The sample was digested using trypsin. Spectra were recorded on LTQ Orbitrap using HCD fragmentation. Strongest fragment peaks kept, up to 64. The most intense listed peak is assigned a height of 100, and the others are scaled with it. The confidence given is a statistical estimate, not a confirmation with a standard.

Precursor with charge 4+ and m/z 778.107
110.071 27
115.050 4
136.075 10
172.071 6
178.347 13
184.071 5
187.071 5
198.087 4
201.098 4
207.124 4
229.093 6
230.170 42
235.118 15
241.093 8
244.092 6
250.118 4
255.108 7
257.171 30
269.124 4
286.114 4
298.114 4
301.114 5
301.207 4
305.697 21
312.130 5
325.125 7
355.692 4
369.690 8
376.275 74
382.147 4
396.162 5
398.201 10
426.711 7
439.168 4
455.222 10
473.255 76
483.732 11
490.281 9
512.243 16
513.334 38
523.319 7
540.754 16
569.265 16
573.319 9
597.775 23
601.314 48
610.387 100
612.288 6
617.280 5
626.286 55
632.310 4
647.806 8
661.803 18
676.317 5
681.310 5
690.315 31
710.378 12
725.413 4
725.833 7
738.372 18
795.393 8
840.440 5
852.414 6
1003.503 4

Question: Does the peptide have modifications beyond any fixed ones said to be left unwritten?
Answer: Yes, this peptide has a TMT 6/10/11-plex tag on the N-terminus and a TMT 6/10/11-plex tag on K32.

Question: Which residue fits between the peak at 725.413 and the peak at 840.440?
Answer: Spacing 115.027 -> aspartate (D), residue mass 115.027.

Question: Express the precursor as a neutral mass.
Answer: Applying (m/z − 1.00728) × 4 yields 3108.399 Da.

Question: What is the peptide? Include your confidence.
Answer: [TMT6plex]-AGDQHGGGGGGGGGAGAAGGGGGGENYDDPHK[TMT6plex] (99%)

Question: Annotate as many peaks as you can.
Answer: imm(H) at 110.07 | internal-GG at 115.05 | imm(Y) at 136.08 | internal-GGG at 172.07 | internal-GE at 187.07 | internal-PH-CO at 207.12 | internal-GGGG at 229.09 | intact tag at 230.17 | internal-PH at 235.12 | internal-DQ at 244.09 | y2²⁺ at 257.17 | internal-GDQ at 301.11 | b1 at 301.21 | y3²⁺ at 305.70 | b5²⁺ at 369.69 | y1 at 376.28 | b6²⁺ at 398.20 | b7²⁺ at 426.71 | b8²⁺ at 455.22 | b3 at 473.26 | b9²⁺ at 483.73 | b10²⁺ at 512.24 | y2 at 513.33 | b11²⁺ at 540.75 | b12²⁺ at 569.27 | a4 at 573.32 | b13²⁺ at 597.78 | b4 at 601.31 | y3 at 610.39 | b14-H2O²⁺ at 617.28 | b14²⁺ at 626.29 | b15²⁺ at 661.80 | b16-H2O²⁺ at 681.31 | b16²⁺ at 690.32 | a5 at 710.38 | y4 at 725.41 | b17²⁺ at 725.83 | b5 at 738.37 | b6 at 795.39 | y5 at 840.44 | b7 at 852.41 | y6 at 1003.50

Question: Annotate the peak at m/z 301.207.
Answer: mz=301.207; ion=b1; description=the first residue (A), charge 1+

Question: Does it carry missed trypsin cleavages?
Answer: No missed cleavages.